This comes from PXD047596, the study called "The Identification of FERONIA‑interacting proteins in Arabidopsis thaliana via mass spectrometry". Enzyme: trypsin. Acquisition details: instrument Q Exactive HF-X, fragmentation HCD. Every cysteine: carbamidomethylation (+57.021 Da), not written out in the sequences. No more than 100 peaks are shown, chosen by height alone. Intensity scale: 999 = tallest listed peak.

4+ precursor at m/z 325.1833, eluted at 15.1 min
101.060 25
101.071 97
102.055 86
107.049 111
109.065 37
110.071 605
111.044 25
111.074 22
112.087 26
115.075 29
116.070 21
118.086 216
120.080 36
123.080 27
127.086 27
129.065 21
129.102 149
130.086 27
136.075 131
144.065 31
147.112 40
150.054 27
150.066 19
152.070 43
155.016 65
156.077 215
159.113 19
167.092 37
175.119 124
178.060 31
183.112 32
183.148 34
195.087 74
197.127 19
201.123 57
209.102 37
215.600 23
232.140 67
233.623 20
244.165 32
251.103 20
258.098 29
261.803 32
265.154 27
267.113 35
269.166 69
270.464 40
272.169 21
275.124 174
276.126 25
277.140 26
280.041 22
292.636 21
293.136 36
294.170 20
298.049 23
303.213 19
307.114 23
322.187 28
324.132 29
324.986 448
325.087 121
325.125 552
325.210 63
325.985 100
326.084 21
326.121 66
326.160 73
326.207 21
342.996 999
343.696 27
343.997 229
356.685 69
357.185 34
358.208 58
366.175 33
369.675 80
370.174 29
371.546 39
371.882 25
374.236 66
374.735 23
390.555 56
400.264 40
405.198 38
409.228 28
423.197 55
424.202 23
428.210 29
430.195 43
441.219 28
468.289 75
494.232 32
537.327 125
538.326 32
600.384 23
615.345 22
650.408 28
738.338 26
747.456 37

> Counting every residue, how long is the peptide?
Peptide length = 12 residues.

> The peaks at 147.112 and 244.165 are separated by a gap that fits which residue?
Measured gap 97.053 versus residue mass 97.053: a match to proline (P).

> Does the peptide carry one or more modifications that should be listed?
No.

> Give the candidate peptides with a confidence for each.
  GAGHEVPLHRPK (prob. 99%)

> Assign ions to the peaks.
a2+ 101.07 | Imm-E 102.06 | Imm-H 110.07 | Imm-H iso1 111.07 | Imm-R-NH3 112.09 | b2+ 129.07 | y1-H2O+ 129.10 | y1-NH3+ 130.09 | y1+ 147.11 | y2+ 244.17 | y4++ 269.17 | int(HEV) 366.18 | y9+++ 371.55 | y9+++ iso1 371.88 | y6++ 374.24 | y6++ iso1 374.74 | y10+++ 390.56 | y3+ 400.26 | int(GHEV) 423.20 | int(GHEV) iso1 424.20 | y4+ 537.33 | y4+ iso1 538.33 | y5+ 650.41 | y6+ 747.46

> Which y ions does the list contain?
y1, y2, y3, y4, y5, y6, y9 and y10.

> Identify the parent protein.
Serine carboxypeptidase-like 29 (SCPL29, Q949Q7), residues 435 to 446; it is shared, with other genes numbering 2.

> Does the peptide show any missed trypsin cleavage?
Zero.

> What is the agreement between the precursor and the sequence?
The theoretical value, m/z 325.1836, yields a relative error of -0.8 ppm.